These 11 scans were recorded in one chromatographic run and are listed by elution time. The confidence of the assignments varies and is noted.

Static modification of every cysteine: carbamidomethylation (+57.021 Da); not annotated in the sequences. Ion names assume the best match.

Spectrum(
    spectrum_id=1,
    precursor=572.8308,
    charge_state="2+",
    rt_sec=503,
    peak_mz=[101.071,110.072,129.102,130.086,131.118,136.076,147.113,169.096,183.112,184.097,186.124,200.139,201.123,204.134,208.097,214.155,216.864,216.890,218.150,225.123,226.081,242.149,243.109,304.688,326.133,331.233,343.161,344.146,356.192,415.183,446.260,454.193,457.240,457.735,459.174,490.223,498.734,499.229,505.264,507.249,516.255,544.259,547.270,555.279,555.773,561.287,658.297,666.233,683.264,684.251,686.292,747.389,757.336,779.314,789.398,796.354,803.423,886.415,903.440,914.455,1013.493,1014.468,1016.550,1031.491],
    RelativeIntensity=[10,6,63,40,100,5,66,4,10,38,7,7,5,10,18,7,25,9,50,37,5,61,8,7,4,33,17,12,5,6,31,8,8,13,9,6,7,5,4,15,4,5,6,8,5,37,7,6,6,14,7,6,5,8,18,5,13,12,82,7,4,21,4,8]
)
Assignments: y(1) +K = 147.113; y(2) +G = 204.134; y(4) +K(succ)D = 547.270; y(6) +TV = 747.389; y(9) +GVI = 1016.550; b(2) +KG = 186.124; y(1)-H2O = 129.102; y(1)-NH3 = 130.086; b(2)-NH3 = 169.096
Candidate sequences:
* KGVITVK(succ)DGK | very likely, 90%
Calculated monoisotopic mass: 1143.6499 Da
Share of listed intensity explained: 19%
Residues whose order the peaks leave open: V3-I4, T5-V6, K7-D8

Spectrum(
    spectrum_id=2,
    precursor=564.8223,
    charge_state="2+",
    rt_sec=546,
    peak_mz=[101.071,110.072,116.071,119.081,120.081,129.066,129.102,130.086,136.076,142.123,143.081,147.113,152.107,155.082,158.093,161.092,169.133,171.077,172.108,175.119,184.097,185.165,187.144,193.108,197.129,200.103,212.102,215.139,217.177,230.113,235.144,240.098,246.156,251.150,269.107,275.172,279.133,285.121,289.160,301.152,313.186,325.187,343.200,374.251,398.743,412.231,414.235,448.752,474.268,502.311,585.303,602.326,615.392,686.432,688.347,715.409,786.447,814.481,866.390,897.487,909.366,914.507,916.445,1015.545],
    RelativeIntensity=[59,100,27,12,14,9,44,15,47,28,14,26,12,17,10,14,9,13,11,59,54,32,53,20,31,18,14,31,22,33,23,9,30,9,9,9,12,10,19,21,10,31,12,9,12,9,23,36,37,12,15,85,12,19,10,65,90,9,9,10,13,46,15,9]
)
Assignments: y(1) +R = 175.119; y(2) +A = 246.156; y(3) +K(succ) = 474.268; y(4) +Q = 602.326; y(5) +I = 715.409; y(6) +A = 786.447; y(7) +Q = 914.507; y(8) +T = 1015.545; b(2) +LT = 215.139; b(3) +Q = 343.200; b(4) +A = 414.235; y(1)-NH3 = 158.093; y(4)-NH3 = 585.303; y(7)-NH3 = 897.487; b(2)-H2O = 197.129; b(3)-H2O = 325.187; a(2) = 187.144; TQA internal = 301.152; QAI internal = 313.186; immonium Q = 101.071
Candidate sequences:
* LTQAIQK(succ)AR | near certain, 99%
Calculated monoisotopic mass: 1127.6299 Da
Share of listed intensity explained: 46%
Residues whose order the peaks leave open: none

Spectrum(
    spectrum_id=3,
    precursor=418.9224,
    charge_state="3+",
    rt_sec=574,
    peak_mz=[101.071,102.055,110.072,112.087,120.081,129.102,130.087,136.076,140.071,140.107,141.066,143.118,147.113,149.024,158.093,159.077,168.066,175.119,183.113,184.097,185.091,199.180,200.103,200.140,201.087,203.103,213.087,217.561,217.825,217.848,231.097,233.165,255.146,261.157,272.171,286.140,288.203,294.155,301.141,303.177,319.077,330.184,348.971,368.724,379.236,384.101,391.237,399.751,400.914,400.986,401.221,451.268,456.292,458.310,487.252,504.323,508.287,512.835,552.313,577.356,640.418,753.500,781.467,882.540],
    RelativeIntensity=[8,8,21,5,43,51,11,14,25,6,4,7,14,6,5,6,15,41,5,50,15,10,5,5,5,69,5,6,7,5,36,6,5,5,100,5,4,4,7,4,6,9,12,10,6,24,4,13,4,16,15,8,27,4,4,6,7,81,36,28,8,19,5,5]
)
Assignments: y(1) +R = 175.119; y(2) +P = 272.171; y(6)(2+) = 399.751; y(7)(2+) +I = 456.292; y(8)(2+) +L = 512.835; y(9)(2+) +E = 577.356; b(2) +TE = 231.097; y(1)-NH3 = 158.093; y(2)-NH3 = 255.146; y(6)-NH3 = 781.467; y(6)-NH3(2+) = 391.237; y(8)-NH3(2+) = 504.323; b(2)-H2O = 213.087; a(2) = 203.103; immonium E = 102.055; immonium R-NH3 = 112.087
Candidate sequences:
* TELIKRIEPR | near certain, 99%
Calculated monoisotopic mass: 1253.7456 Da
Share of listed intensity explained: 43%
Residues whose order the peaks leave open: K5-E8

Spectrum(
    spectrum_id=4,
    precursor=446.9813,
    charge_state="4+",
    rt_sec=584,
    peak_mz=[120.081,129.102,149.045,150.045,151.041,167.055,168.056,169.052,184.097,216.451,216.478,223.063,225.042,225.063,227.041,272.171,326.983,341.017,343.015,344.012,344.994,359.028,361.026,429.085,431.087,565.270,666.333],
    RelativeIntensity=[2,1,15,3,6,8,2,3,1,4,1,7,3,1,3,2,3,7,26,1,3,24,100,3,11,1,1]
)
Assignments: y(2) +PR = 272.171; y(6) = 666.333; b(4) = 565.270
Candidate sequences:
* K(succ)HQALQAEIAGHEPR | toss-up, 60%
* none of these | toss-up, 40%

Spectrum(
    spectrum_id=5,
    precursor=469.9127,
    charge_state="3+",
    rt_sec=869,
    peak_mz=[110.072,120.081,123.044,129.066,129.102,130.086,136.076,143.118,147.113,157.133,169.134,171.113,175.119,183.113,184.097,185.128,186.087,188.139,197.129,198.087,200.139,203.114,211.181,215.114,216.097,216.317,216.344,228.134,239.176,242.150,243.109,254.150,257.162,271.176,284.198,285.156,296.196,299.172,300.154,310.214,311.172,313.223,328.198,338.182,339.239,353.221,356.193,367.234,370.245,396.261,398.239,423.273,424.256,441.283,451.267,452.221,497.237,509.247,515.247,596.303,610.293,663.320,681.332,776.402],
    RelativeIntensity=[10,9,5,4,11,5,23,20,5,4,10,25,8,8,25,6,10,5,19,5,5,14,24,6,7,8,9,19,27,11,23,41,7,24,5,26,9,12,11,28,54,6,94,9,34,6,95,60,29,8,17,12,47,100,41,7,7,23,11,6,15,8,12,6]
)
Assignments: y(1) +R = 175.119; y(4) +GYG = 452.221; y(5) +G = 509.247; y(6) +T = 610.293; y(7) +A = 681.332; b(2) +AK(succ) = 300.154; b(4) +NT = 515.247; y(2)-NH3 = 215.114; y(7)-H2O = 663.320; y(8)-H2O = 776.402; b(4)-H2O = 497.237; b(5)-H2O = 596.303; immonium Y = 136.076
Candidate sequences:
* AK(succ)NTVIATGGYGR | very likely, 90%
Calculated monoisotopic mass: 1406.7154 Da
Share of listed intensity explained: 11%
Residues whose order the peaks leave open: A1-K2, N3-T4, V5-I6, G10-G12

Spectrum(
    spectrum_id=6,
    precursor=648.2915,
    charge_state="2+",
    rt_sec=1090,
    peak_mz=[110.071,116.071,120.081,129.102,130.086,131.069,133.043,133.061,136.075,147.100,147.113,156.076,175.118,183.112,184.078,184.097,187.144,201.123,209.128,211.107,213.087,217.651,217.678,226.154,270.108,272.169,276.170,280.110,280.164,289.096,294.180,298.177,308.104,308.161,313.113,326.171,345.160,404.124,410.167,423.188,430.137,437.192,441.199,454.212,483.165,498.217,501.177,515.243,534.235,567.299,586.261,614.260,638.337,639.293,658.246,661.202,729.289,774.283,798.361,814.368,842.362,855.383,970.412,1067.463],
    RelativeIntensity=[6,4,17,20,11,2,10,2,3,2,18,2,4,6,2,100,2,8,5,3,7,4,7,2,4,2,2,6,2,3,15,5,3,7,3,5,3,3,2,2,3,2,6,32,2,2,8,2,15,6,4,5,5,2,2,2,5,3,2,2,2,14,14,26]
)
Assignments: y(1) +K = 147.113; y(2) +F = 294.180; y(3) +C = 454.212; y(4) +I = 567.299; y(5) +A = 638.337; y(6) +C = 798.361; y(7) +G = 855.383; y(8) +D = 970.412; y(9) +P = 1067.463; y(9)(2+) = 534.235; b(2) +K(succ)P = 326.171; b(3) +D = 441.199; b(4) +G = 498.217; b(5) +C = 658.246; b(6) +A = 729.289; b(7) +I = 842.362; y(1)-H2O = 129.102; y(1)-NH3 = 130.086; y(2)-H2O = 276.170; b(2)-H2O = 308.161; b(3)-H2O = 423.188; a(1) = 201.123; a(2) = 298.177; precursor-H2O(2+) = 639.293; PD internal = 213.087; PDG internal = 270.108; CF-CO internal = 280.110; GCA internal = 289.096; CF internal = 308.104; CAI internal = 345.160; DGCA internal = 404.124; PDGC internal = 430.137; PDGCA internal = 501.177; PDGCAI internal = 614.260; immonium F = 120.081; immonium C(cam) = 133.043
Candidate sequences:
* K(succ)PDGCAICFK | near certain, 99%
Calculated monoisotopic mass: 1294.5686 Da
Share of listed intensity explained: 62%
Residues whose order the peaks leave open: none

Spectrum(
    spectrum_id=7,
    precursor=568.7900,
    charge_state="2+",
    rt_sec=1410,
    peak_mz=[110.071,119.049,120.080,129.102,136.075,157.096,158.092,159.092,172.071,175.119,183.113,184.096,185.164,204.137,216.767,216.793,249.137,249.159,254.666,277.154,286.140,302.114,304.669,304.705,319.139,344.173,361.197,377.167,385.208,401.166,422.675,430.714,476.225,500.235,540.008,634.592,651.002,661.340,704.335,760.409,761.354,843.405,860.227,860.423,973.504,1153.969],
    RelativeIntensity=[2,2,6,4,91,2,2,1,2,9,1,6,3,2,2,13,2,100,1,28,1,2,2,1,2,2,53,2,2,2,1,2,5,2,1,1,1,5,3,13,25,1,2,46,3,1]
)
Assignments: y(1) +R = 175.119; y(2) +W = 361.197; y(3) +D = 476.225; y(4) +K(succ) = 704.335; y(5) +G = 761.354; y(6) +V = 860.423; y(6)(2+) = 430.714; y(7) +I = 973.504; b(2) +YI = 277.154; y(1)-NH3 = 158.092; y(2)-NH3 = 344.173; y(6)-NH3 = 843.405; a(2) = 249.159; VG-CO internal = 129.102; VG internal = 157.096; GK(succ) internal = 286.140; DW internal = 302.114; VGK(succ) internal = 385.208; GK(succ)D internal = 401.166; VGK(succ)D internal = 500.235; immonium Y = 136.075; immonium W = 159.092
Candidate sequences:
* YIVGK(succ)DWR | near certain, 99%
Calculated monoisotopic mass: 1135.5662 Da
Share of listed intensity explained: 84%
Residues whose order the peaks leave open: none

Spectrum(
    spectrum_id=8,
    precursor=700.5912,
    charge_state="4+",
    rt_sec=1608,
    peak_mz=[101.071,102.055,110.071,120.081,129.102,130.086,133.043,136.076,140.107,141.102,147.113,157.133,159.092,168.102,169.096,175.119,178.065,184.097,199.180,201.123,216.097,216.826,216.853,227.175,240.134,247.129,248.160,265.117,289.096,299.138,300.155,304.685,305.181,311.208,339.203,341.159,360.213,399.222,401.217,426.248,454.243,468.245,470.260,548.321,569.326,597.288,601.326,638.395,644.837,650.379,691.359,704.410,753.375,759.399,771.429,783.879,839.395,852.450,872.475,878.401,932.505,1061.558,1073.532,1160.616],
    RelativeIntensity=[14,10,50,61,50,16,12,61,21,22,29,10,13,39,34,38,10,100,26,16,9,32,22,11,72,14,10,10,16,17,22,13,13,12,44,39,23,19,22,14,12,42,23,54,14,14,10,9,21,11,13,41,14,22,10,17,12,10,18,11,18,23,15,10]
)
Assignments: y(1) +K = 147.113; y(2) +T = 248.160; y(3) +G = 305.181; y(4) +Y = 468.245; y(5) +E = 597.288; y(14)(2+) = 783.879; b(2) +II = 227.175; y(1)-H2O = 129.102; y(1)-NH3 = 130.086; y(15)-NH3(2+) = 839.395; a(2) = 199.180; immonium Q = 101.071; immonium E = 102.055; immonium H = 110.071; immonium F = 120.081; immonium C(cam) = 133.043; immonium Y = 136.076
Candidate sequences:
* IICQGFTGK(succ)QGTFHSQQALEYGTK | very likely, 90%
Calculated monoisotopic mass: 2798.3334 Da
Share of listed intensity explained: 30%
Residues whose order the peaks leave open: C3-Q10, G11-L19

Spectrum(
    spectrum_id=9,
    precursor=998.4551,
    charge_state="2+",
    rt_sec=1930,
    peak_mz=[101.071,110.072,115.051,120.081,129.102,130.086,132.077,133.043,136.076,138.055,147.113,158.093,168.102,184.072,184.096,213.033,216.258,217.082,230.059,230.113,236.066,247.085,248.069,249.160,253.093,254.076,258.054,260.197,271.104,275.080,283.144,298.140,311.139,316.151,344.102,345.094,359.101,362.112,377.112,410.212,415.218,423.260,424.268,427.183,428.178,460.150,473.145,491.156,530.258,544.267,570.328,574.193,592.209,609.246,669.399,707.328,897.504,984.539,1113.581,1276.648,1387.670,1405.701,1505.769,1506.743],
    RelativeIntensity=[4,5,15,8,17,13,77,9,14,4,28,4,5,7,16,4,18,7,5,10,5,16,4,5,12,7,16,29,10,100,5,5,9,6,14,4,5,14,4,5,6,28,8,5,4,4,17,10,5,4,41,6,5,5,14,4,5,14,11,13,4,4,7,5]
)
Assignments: y(1) +K = 147.113; y(2) +L = 260.197; y(3) +Y = 423.260; y(4) +F = 570.328; y(5) +V = 669.399; y(6) +K(succ) = 897.504; y(7) +S = 984.539; y(8) +E = 1113.581; y(9) +Y = 1276.648; b(2) +NC = 275.080; b(3) +S = 362.112; b(4) +E = 491.156; b(5) +T = 592.209; y(1)-H2O = 129.102; y(1)-NH3 = 130.086; y(10)-NH3 = 1387.670; b(2)-NH3 = 258.054; b(3)-H2O = 344.102; b(4)-H2O = 473.145; b(5)-H2O = 574.193; a(2) = 247.085; SE internal = 217.082; CS-H2O internal = 230.059; TQ internal = 230.113; CS internal = 248.069; FY-CO internal = 283.144; SK(succ)-H2O internal = 298.140; FY internal = 311.139; SK(succ) internal = 316.151; CSE-H2O internal = 359.101; CSE internal = 377.112; SK(succ)V internal = 415.218; immonium Q = 101.071; immonium F = 120.081; immonium C(cam) = 133.043; immonium Y = 136.076
Candidate sequences:
* NCSETQYESK(succ)VFYLK | near certain, 99%
Calculated monoisotopic mass: 1994.8932 Da
Share of listed intensity explained: 67%
Residues whose order the peaks leave open: N1-C2

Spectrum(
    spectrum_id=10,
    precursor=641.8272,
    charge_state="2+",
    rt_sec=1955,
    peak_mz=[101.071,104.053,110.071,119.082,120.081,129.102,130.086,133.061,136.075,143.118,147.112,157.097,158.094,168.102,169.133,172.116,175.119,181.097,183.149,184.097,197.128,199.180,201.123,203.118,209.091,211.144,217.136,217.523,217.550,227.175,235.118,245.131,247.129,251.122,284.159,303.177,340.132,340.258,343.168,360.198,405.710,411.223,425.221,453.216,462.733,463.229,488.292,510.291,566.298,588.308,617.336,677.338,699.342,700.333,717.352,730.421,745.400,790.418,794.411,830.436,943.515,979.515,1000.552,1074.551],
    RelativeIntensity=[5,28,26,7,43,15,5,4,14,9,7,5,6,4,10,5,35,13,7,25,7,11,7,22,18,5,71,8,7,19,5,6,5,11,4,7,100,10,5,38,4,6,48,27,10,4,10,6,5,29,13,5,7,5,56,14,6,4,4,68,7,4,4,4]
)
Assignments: y(1) +R = 175.119; y(2) +Q = 303.177; y(3) +G = 360.198; y(4) +K(succ) = 588.308; y(5) +E = 717.352; y(6) +L = 830.436; y(7) +I = 943.515; y(8) +M = 1074.551; b(2) +(pyro)-QP = 209.091; b(3) +M = 340.132; b(4) +I = 453.216; b(5) +L = 566.298; y(1)-NH3 = 158.094; y(3)-NH3 = 343.168; y(5)-H2O = 699.342; b(6)-H2O = 677.338; a(2) = 181.097; a(4) = 425.221; IL-CO internal = 199.180; MI-CO internal = 217.136; IL internal = 227.175; MI internal = 245.131; immonium Q = 101.071; immonium M = 104.053
Candidate sequences:
* (pyro)-QPMILEK(succ)GQR | near certain, 99%
Calculated monoisotopic mass: 1281.6387 Da
Share of listed intensity explained: 63%
Residues whose order the peaks leave open: Q1-P2

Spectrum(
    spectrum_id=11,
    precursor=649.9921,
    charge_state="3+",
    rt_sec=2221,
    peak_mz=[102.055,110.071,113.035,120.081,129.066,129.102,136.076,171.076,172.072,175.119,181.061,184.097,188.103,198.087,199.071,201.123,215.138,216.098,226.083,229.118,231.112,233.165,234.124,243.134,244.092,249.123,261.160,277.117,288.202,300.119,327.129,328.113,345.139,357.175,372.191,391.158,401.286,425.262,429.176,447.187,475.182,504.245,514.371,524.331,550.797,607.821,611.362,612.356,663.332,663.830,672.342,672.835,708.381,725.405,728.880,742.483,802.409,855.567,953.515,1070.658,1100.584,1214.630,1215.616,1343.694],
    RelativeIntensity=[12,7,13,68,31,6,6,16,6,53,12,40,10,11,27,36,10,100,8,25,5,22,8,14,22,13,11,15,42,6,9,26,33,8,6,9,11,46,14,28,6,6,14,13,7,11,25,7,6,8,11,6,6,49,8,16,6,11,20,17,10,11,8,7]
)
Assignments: y(1) +R = 175.119; y(2) +L = 288.202; y(3) +H = 425.262; y(4) +V = 524.331; y(5) +S = 611.362; y(6) +N = 725.405; y(7) +K(succ) = 953.515; y(8) +F = 1100.584; y(8)(2+) = 550.797; y(9) +N = 1214.630; y(9)(2+) = 607.821; y(10)(2+) +E = 672.342; y(11)(2+) +L = 728.880; y(12)(2+) +F = 802.409; b(2) +TN = 216.098; b(3) +E = 345.139; y(6)-NH3 = 708.381; y(10)-H2O(2+) = 663.332; y(10)-NH3(2+) = 663.830; b(2)-H2O = 198.087; b(2)-NH3 = 199.071; b(3)-H2O = 327.129; b(3)-NH3 = 328.113; b(4)-NH3 = 475.182; a(2) = 188.103; LE-CO internal = 215.138; NE-H2O internal = 226.083; FL-CO internal = 233.165; LE internal = 243.134; NE internal = 244.092; EF-CO internal = 249.123; FL internal = 261.160; EF internal = 277.117; LEN internal = 357.175; NEF internal = 391.158; NEFL internal = 504.245; immonium E = 102.055; immonium H = 110.071; immonium F = 120.081
Candidate sequences:
* TNEFLENFK(succ)NSVHLR | near certain, 99%
Calculated monoisotopic mass: 1946.9486 Da
Share of listed intensity explained: 69%
Residues whose order the peaks leave open: T1-N2

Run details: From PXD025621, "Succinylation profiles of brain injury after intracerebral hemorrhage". Source organism: Mus musculus. The study asks how lysine succinylation of brain proteins changes after intracerebral hemorrhage in mice. Hemorrhage was induced by collagenase injection into the left striatum, with saline-injected sham controls. Brain tissue was taken 3 days later for label-free quantitative succinylproteomics, with three biological replicates per group. Sample details: strain: C57BL/6; material: brain tissue; treatment: sham (saline injection); time: 3 days after surgery; extract: succinyllysine-enriched peptides. enzyme=trypsin. Fragment spectra were generated by HCD and measured on Q Exactive HF.